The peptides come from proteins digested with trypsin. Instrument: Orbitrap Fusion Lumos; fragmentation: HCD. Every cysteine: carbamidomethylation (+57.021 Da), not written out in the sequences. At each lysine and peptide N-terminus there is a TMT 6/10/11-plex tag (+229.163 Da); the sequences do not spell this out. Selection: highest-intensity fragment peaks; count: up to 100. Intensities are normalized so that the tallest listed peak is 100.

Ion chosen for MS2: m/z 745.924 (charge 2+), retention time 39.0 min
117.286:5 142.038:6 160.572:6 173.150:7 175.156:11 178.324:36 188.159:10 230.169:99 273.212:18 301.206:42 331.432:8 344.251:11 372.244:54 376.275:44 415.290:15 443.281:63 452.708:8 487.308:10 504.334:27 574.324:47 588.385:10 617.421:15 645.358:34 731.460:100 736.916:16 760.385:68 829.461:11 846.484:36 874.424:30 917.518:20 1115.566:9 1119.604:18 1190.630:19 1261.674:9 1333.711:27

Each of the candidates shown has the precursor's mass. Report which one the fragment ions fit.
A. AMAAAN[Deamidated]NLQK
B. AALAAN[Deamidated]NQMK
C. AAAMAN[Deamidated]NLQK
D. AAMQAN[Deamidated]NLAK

Option: C; peptide: AAAMAN[Deamidated]NLQK. Per candidate, the matched b and y ions number 13 for A, 6 for B, 16 for C and 6 for D.

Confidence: 0.99
What each peak is: y1 +K = 376.275 | y2 +Q = 504.334 | y3 +L = 617.421 | y4 +N = 731.460 | y5 +N[Deamidated] = 846.484 | y6 +A = 917.518 | y8 +AM = 1119.604 | y9 +A = 1190.630 | b1 +A = 301.206 | b2 +A = 372.244 | b3 +A = 443.281 | b4 +M = 574.324 | b5 +A = 645.358 | b6 +N[Deamidated] = 760.385 | b7 +N = 874.424 | b9 +LQ = 1115.566 | y2-17 = 487.308 | y5-17 = 829.461 | a1 = 273.212 | a2 = 344.251 | a3 = 415.290 | prec-18^2 = 736.916 | cleaved tag = 230.169